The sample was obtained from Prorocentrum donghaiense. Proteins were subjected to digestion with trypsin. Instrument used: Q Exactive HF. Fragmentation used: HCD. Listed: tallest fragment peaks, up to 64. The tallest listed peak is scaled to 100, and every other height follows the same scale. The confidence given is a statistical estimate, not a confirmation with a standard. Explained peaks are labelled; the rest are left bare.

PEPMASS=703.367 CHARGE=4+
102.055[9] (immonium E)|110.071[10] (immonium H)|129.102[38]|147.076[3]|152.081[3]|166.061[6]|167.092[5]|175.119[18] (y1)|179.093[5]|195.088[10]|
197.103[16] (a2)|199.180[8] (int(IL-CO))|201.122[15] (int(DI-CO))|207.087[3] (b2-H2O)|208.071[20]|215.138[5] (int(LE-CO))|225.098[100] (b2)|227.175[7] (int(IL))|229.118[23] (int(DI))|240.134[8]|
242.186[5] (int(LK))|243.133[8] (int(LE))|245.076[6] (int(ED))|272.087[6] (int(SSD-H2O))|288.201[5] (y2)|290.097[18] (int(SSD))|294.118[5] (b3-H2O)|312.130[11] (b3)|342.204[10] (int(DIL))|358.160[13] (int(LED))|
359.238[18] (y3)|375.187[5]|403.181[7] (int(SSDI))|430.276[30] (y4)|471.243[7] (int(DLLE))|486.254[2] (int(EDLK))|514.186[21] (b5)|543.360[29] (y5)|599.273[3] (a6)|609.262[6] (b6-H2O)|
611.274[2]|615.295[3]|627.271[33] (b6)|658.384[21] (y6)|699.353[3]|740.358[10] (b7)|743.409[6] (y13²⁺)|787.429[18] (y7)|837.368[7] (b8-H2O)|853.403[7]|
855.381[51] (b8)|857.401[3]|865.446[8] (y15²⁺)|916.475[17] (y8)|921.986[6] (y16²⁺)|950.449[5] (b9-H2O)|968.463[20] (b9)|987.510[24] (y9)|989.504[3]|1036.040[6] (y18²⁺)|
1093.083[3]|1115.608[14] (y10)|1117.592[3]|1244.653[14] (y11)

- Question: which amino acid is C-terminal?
  R (arginine).

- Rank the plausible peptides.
  #1 SHSSDILDLLEDLKEKAEEDLAALR	99%